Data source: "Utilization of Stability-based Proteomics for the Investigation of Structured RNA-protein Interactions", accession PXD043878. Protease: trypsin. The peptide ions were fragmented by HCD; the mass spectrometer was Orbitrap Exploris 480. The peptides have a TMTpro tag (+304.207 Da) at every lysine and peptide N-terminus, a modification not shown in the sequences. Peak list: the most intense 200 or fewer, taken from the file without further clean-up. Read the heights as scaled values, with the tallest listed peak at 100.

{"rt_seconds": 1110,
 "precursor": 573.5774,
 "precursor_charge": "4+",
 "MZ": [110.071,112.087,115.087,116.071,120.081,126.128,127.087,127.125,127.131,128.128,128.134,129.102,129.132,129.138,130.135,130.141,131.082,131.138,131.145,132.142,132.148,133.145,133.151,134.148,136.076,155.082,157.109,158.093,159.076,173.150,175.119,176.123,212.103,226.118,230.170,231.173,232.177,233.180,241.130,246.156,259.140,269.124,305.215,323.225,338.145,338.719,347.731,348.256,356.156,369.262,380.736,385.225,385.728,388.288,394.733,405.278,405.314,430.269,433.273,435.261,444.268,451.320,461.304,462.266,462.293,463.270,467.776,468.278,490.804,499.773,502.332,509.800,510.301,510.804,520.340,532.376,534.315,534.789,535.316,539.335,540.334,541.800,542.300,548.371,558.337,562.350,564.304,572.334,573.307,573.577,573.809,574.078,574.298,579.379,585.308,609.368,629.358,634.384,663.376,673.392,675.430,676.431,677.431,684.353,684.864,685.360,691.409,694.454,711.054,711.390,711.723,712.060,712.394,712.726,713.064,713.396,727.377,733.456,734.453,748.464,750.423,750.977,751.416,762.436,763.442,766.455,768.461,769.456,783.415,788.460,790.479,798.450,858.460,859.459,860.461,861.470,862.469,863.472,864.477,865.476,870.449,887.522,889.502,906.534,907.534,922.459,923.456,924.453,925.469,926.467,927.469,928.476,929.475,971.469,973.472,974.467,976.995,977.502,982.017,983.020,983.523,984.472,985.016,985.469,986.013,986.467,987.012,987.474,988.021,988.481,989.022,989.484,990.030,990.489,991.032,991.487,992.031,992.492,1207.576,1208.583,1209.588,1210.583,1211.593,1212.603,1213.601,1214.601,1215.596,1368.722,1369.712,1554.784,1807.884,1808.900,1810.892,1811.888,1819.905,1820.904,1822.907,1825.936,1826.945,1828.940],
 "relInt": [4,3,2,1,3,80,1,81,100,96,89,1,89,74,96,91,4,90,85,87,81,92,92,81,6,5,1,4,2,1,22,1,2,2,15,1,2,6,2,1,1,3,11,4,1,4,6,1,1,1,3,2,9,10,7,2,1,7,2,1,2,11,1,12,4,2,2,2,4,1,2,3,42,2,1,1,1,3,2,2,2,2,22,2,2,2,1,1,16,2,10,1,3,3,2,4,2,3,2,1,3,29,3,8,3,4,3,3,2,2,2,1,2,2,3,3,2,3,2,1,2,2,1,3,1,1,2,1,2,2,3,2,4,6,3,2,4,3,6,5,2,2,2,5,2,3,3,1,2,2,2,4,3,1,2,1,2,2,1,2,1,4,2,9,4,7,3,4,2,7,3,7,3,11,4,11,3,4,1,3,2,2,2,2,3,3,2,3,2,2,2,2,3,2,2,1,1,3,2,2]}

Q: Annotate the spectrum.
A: 175.119: y1 +R | 694.454: y3 +SK | 347.731: y3++ | 906.534: y5 +PD | 1368.722: y9 | 684.864: y9++ | 1554.784: y11 +AD | 369.262: b1++ +K | 462.293: b3++ +AD | 490.804: b4++ +G | 629.358: b6++ +YN | 157.109: y1-H2O | 158.093: y1-NH3 | 889.502: y5-NH3 | 573.577: precursor++++ | 112.087: imm. R-NH3 | 136.076: imm. Y | 305.215: whole tag | 126.128: reporter ion | 127.125: reporter ion | 127.131: reporter ion | 128.128: reporter ion | 128.134: reporter ion | 129.132: reporter ion | 129.138: reporter ion | 130.135: reporter ion | 130.141: reporter ion | 131.138: reporter ion | 131.145: reporter ion | 132.142: reporter ion | 132.148: reporter ion | 133.145: reporter ion | 133.151: reporter ion | 134.148: reporter ion | 176.123: y1 iso1 | 685.360: y9++ iso1 | 907.534: y5 iso1

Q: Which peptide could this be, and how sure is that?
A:
* KADGYNQPDSKR	very high

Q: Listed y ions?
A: y1, y3, y5, y9 and y11.

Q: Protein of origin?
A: Heterogeneous nuclear ribonucleoprotein Q (SYNCRIP, O60506), residues 566 to 577; the same sequence is also encoded elsewhere (other genes: 1).

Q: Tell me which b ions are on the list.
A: b1, b3, b4 and b6.

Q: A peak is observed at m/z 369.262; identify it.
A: Ion b1++ is the peak at m/z 369.262: the first residue (K), charge 2+.